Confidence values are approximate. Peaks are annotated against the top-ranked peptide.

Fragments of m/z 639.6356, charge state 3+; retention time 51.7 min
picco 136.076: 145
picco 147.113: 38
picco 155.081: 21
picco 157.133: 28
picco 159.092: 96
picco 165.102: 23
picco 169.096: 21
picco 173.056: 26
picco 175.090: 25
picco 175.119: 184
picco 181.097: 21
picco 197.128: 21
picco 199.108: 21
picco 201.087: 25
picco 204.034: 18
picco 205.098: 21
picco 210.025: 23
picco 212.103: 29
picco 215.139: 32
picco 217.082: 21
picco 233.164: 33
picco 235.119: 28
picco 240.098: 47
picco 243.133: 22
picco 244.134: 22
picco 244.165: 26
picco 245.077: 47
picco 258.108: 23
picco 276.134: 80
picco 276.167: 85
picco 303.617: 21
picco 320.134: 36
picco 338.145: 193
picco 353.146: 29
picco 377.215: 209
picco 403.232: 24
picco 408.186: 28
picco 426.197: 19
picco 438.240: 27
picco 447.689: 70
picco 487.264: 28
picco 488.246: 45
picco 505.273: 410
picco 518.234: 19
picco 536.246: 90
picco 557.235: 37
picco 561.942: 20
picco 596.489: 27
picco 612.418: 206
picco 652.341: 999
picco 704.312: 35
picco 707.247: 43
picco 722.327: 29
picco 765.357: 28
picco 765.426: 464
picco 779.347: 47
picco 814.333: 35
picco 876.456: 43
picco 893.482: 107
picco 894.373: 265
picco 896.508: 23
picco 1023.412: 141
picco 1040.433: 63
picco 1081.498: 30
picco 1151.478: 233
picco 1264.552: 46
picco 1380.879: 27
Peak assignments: 175.119 [y(1) +R], 276.167 [y(2) +T], 377.215 [y(3) +T], 505.273 [y(4) +Q], 652.341 [y(5) +F], 765.426 [y(6) +L], 893.482 [y(7) +Q], 201.087 [b(2) +AE], 338.145 [b(3) +H], 536.246 [b(5) +PT], 722.327 [b(6) +W], 779.347 [b(7) +G], 894.373 [b(8) +D], 447.689 [b(8)++], 1023.412 [b(9) +E], 1151.478 [b(10) +Q], 1264.552 [b(11) +L], 487.264 [y(4)-H2O], 488.246 [y(4)-NH3], 244.134 [y(4)-H2O++], 876.456 [y(7)-NH3], 438.240 [y(7)-H2O++], 320.134 [b(3)-H2O], 518.234 [b(5)-H2O], 704.312 [b(6)-H2O], 173.056 [internal-GD], 181.097 [internal-PT-H2O], 199.108 [internal-PT], 217.082 [internal-DE-CO], 235.119 [internal-HP], 240.098 [internal-EQ-H2O], 245.077 [internal-DE], 258.108 [internal-EQ], 276.134 [internal-FQ], 557.235 [internal-PTWGD], 159.092 [imm W]
Peptide: AEHPTWGDEQLFQTTR selected as M+1
Confidence in the match: probable, 90%
Modifications: none; Chemical formula: C84H122N24O28; Matched intensity: 79%; From protein: Prostaglandin G/H synthase 1 (PTGS1, P23219); Species: Homo sapiens; Precursor neutral mass: 1915.885 Da (M+1 peak); Residues the ladder does not order: A1-E2, P4-T5

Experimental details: Sample origin: Homo sapiens. Recorded for this sample: strain: primary adipose-derived stem cells; medium: StemPro E8 serum- and albumin-free medium; time: 24 h preconditioning; method: nanoUPLC C18 reversed phase, Q Exactive Plus, positive mode, label-free. Cleaved with trypsin. The experiment used HCD for fragmentation.